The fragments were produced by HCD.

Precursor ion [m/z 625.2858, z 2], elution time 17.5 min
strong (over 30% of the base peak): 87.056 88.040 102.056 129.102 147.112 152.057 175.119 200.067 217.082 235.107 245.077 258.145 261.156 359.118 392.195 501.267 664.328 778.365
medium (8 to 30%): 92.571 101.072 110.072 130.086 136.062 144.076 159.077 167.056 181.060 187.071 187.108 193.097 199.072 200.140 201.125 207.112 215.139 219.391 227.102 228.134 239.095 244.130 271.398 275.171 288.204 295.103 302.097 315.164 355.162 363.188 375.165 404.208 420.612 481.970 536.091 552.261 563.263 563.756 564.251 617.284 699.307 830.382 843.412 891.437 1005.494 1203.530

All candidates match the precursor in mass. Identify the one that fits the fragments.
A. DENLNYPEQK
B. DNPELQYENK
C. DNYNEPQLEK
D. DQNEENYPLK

A, i.e. DENLNYPEQK. Matched b and y ions per candidate: 9 for A, 2 for B, 1 for C and 1 for D.

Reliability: near certain, 99%
Annotated peaks: 501.267 = y4; 129.102 = y1-H2O; 147.112 = y1; 217.082 = a2; 245.077 = b2; 664.328 = y5; 88.040 = a1; 778.365 = y6; 258.145 = y2-NH3; 102.056 = Imm-E; 87.056 = Imm-N; 359.118 = b3; 275.171 = y2; 355.162 = internal-PEQ; 1005.494 = y8; 130.086 = y1-NH3; 375.165 = internal-NYP; 404.208 = y3; 101.072 = Imm-Q